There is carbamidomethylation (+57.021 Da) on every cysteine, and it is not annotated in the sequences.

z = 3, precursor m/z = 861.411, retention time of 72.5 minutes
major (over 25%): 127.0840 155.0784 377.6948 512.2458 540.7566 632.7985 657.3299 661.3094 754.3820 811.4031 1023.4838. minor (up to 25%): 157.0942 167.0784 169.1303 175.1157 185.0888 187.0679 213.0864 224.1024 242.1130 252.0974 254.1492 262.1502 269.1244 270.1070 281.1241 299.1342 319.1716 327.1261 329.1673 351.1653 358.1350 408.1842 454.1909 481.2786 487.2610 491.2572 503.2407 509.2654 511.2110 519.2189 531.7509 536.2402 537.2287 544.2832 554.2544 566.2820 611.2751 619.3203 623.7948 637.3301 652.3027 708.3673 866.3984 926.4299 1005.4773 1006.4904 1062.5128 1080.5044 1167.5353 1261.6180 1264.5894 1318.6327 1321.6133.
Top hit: GENGPVGPTGPVGSAGPSGPN[Deamidated]GPPGPAGSR
Certainty: possible, 45%
Fragment matches: [(319.1716, "y3"), (487.2610, "y5"), (544.2832, "y6"), (175.1157, "y1"), (537.2287, "b6-NH3"), (554.2544, "b6"), (187.0679, "b2"), (358.1350, "b4"), (1062.5128, "b12"), (536.2402, "b6-H2O"), (611.2751, "b7"), (866.3984, "b10"), (262.1502, "y2")]

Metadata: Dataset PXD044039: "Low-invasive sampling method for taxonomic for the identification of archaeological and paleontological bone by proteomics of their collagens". Recorded for this sample: material: bone. The digest was prepared with trypsin. The mass spectrometer used for acquisition was Q Exactive Plus.